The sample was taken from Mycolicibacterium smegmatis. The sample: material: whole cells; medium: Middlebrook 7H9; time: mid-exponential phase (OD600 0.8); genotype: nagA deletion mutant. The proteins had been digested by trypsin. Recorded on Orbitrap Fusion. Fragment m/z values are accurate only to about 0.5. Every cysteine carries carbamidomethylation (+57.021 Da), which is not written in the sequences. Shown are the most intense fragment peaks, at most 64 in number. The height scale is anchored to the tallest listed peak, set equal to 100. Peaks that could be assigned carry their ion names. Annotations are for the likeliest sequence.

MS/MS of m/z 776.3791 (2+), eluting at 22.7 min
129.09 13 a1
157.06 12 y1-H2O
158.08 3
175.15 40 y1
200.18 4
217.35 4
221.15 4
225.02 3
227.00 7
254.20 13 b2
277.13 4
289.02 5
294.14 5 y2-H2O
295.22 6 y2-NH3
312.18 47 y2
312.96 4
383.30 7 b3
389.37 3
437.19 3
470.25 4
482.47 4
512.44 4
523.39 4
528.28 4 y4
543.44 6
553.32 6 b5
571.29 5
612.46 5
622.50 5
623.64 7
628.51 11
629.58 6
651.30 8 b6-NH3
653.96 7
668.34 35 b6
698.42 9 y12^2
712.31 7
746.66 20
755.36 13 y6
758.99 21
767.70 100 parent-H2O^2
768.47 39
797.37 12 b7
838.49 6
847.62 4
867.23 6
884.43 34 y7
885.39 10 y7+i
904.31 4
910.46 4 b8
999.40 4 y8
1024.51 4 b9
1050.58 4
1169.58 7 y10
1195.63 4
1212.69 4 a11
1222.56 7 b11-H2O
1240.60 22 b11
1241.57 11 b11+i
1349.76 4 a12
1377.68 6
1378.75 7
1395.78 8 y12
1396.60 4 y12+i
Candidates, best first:
#1 RPEVADEINSEHR: secure, 99%
Modified residues: none
Mass error: -0.1 ppm
Matched intensity: 65%
Cleavages seen: 10 of 12
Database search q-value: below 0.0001
From protein: Glycerol-3-phosphate dehydrogenase [NAD(P)+] (gpsA, A0QUZ5)
Organism: Mycolicibacterium smegmatis
Measured neutral mass: 1550.744 Da
Residues whose order the peaks leave open: V4-A5, S10-E11